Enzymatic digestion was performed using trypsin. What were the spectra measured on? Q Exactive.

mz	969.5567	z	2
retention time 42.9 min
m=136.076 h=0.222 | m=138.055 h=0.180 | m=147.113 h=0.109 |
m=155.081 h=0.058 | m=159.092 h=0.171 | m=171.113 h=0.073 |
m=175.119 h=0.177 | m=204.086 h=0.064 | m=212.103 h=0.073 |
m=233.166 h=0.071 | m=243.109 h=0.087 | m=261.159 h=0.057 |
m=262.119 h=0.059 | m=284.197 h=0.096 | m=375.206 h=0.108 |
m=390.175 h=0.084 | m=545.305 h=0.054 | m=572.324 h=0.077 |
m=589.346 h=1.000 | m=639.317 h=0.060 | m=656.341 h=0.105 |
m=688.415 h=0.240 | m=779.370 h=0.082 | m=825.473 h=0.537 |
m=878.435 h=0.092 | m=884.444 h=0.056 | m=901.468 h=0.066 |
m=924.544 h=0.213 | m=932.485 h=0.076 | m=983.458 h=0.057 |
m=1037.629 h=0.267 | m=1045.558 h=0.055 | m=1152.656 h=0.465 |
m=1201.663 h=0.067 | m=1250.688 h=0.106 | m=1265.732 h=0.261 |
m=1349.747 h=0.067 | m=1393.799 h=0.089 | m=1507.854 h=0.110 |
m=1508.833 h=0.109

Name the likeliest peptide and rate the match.
IGLFNQIDLVHVPGLFR 99%

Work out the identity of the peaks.
589.346  y5
825.473  y7
1152.656  y10
1037.629  y9
1265.732  y11
688.415  y6
924.544  y8
175.119  y1
1507.854  y13
375.206  LFN internal
1250.688  b11
656.341  b6-NH3
284.197  b3
1393.799  y12
243.109  NQ internal
390.175  FNQ internal
572.324  y5-NH3
171.113  b2
233.166  LF-CO internal
1349.747  b12
262.119  FN internal
155.081  PG internal
261.159  LF internal
884.444  b8-NH3
545.305  b5

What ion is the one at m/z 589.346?
The peak at m/z 589.346 is assigned to y5, which represents the last 5 residues (PGLFR), charge 1+.

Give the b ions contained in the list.
b2, b3, b5, b11 and b12.

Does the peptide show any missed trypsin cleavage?
The peptide contains none.

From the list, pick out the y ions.
y1, y5, y6, y7, y8, y9, y10, y11, y12 and y13.